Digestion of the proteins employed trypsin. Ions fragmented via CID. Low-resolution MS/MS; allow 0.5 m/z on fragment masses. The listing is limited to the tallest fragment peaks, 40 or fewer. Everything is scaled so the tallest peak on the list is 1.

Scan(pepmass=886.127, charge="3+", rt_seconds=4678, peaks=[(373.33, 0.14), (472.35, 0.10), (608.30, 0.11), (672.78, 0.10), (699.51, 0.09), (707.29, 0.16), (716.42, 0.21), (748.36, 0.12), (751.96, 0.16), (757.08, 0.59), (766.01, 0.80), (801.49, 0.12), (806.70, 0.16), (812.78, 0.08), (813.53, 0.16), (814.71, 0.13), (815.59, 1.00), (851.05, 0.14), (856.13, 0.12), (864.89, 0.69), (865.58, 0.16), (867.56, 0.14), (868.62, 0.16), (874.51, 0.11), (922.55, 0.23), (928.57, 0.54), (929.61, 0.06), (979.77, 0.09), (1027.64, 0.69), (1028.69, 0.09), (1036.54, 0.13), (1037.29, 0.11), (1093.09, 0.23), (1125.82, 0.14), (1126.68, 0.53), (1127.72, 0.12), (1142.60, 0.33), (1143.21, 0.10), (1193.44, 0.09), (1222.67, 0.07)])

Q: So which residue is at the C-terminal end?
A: Arginine [R].

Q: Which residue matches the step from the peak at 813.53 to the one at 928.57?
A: The distance between the peaks is 115.04, which fits the residue mass of aspartate (D), 115.03.

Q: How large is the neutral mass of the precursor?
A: Neutral mass = 3 × (m/z − 1.00728) = 2655.359 Da.

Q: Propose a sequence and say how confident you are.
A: K[+8.0142]DLSNAGAHVVDESVVVDNNIVTSR[+10.0083] [confident]

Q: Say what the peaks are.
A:
373.33 y3
472.35 y4
699.51 y6
813.53 y7
928.57 y8
1027.64 y9
1126.68 y10
608.30 b12²⁺
672.78 b13²⁺
716.42 b14²⁺
766.01 b15²⁺
815.59 b16²⁺
864.89 b17²⁺
922.55 b18²⁺
979.77 b19²⁺
1036.54 b20²⁺
1093.09 b21²⁺
1142.60 b22²⁺
1193.44 b23²⁺
748.36 b8-NH3
757.08 b15-H2O²⁺
806.70 b16-H2O²⁺
856.13 b17-H2O²⁺
874.51 a9
929.61 y8 13C
1028.69 y9 13C
1127.72 y10 13C

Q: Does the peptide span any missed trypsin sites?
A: It has none.

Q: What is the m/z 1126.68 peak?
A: The peak at m/z 1126.68 is y10: the last 10 residues (VVDNNIVTSR), charge 1+.